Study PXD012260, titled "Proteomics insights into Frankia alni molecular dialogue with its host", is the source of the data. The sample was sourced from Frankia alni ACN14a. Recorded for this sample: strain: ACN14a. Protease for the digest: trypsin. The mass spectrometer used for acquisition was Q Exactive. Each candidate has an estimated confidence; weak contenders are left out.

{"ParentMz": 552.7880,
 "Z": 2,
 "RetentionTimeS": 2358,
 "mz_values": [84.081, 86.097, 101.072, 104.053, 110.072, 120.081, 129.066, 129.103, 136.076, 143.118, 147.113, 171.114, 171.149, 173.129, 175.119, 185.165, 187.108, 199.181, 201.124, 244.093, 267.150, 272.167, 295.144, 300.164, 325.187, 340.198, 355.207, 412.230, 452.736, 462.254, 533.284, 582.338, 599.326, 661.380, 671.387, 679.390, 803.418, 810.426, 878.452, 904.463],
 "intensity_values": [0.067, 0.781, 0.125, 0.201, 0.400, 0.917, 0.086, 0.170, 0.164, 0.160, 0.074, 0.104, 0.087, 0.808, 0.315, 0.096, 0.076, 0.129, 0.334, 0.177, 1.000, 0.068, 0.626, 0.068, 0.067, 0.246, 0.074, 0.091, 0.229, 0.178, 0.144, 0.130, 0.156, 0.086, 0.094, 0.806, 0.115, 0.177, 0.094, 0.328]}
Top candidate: FFMPGLGHAK
Estimated confidence: 99%
Mods: none
Chemical formula: C53H77N13O11S
Monoisotopic mass: 1103.5586 Da
Error: +2.6 ppm
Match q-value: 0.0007
Precursor neutral mass: 1103.561 Da
Annotation:
- Imm-K-NH3, 84.081
- Imm-L/I, 86.097
- Imm-M, 104.053
- Imm-H, 110.072
- Imm-F, 120.081
- y_1-H2O, 129.103
- int GL-CO, 143.118
- y_1, 147.113
- int GL, 171.114
- y_2-NH3, 201.124
- a_2, 267.150
- b_2, 295.144
- int PGLG, 325.187
- y_7²⁺, 340.198
- y_3, 355.207
- y_4, 412.230
- int PGLGHA, 533.284
- y_6, 582.338
- y_7, 679.390
- y_8, 810.426